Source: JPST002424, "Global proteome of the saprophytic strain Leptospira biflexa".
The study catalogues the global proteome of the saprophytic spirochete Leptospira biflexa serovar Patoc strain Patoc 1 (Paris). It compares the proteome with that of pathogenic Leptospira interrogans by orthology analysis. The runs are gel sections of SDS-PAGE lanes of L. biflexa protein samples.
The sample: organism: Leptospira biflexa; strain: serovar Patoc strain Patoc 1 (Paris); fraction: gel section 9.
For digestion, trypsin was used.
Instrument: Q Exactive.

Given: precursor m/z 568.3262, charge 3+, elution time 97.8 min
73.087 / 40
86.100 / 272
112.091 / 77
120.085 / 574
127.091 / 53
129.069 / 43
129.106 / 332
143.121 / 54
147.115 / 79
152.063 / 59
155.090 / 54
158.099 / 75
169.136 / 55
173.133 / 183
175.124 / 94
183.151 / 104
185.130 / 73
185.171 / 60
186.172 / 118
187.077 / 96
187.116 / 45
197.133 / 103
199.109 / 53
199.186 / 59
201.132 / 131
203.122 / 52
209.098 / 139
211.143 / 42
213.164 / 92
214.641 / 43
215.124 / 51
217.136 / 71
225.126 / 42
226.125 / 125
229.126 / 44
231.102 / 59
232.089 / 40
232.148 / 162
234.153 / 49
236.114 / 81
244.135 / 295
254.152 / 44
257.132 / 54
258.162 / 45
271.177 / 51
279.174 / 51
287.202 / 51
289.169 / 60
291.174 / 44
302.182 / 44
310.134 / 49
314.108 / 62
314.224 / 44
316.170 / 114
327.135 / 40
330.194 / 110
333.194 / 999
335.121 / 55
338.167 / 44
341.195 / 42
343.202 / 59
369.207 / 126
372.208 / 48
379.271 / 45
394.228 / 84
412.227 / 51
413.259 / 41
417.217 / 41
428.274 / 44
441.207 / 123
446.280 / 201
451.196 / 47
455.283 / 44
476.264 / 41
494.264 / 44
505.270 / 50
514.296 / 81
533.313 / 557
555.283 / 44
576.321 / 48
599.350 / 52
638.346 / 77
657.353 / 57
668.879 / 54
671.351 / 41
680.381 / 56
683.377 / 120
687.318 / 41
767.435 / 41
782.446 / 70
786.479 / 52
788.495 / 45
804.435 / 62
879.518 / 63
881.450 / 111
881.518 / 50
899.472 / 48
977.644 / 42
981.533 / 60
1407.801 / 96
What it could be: {"KPADLSAVVVFAVGDSK": "99%"}
Modified residues: none; Molecular formula: C77H127N19O24; Calculated monoisotopic mass: 1701.9301 Da; Precursor error: +15.6 ppm; Intensity explained: 36%; Bonds covered: 8 of 16; Residues whose order the peaks leave open: K1-D4, L5-A7, V10-F11, V13-D15
Marked peaks: 333.194: b7-H2O(2+), 120.085: immonium F, 129.106: y1-H2O, 244.135: y5-H2O(2+), 86.100: immonium L/I, 683.377: b7, 394.228: b4-H2O, 147.115: y1, 782.446: b8, 804.435: y8-H2O, 668.879: b14-H2O(2+), 412.227: b4, 279.174: b3-H2O, 881.518: b9, 505.270: y5, 234.153: y2, 576.321: y6, 254.152: b5-H2O(2+), 555.283: int. PADLSA